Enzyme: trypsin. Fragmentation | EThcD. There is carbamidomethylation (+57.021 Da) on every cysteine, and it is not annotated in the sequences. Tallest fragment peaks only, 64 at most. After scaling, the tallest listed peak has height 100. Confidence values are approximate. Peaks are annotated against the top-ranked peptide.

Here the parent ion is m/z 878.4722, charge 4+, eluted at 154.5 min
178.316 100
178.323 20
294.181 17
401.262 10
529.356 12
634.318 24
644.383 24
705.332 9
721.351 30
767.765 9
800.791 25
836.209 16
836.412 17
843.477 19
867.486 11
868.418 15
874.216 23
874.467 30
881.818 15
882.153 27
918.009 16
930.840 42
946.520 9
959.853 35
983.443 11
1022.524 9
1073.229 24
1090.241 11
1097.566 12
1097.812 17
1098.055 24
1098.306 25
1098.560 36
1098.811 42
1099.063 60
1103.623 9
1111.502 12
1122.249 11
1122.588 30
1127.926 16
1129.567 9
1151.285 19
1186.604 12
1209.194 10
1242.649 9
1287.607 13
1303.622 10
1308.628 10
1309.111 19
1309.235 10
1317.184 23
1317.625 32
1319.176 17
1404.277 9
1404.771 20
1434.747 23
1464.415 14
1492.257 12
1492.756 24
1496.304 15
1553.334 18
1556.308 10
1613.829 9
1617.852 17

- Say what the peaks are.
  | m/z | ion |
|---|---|
| 294.18 | y2 |
| 634.32 | y5 |
| 721.35 | y6 |
| 868.42 | y7 |
| 983.44 | y8 |
| 1111.50 | y9 |
| 705.33 | z6 |
| 1022.52 | z18++ |
| 1129.57 | z20++ |
| 1242.65 | z22++ |
| 1434.75 | z26++ |
| 1492.26 | z27++ |
| 1556.31 | z28++ |
| 767.77 | b21+++ |
| 800.79 | b22+++ |
| 843.48 | b23+++ |
| 881.82 | b24+++ |
| 930.84 | b25+++ |
| 959.85 | b26+++ |
| 1073.23 | b29+++ |
| 1122.25 | b30+++ |
| 401.26 | c3 |
| 529.36 | c4 |
| 644.38 | c5 |
| 867.49 | c15++ |
| 918.01 | c16++ |
| 946.52 | c17++ |
| 1209.19 | c22++ |
| 1404.28 | c25++ |
| 1496.30 | c27++ |
| 1553.33 | c28++ |
| 1617.85 | c29++ |
| 1127.93 | c30+++ |
| 874.22 | parent-NH3++++ |
| 874.47 | parent-NH3++++ iso1 |
| 882.15 | b24+++ iso1 |
| 1122.59 | b30+++ iso1 |
| 1404.77 | c25++ iso1 |
| 1492.76 | z27++ iso1 |

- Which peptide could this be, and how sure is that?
  RLNKDDAVVLLVDHQTGLISLVQDFSPNEFK
Confidence: 99%
Alternatives: nothing close

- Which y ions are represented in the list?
  y2, y5, y6, y7, y8 and y9.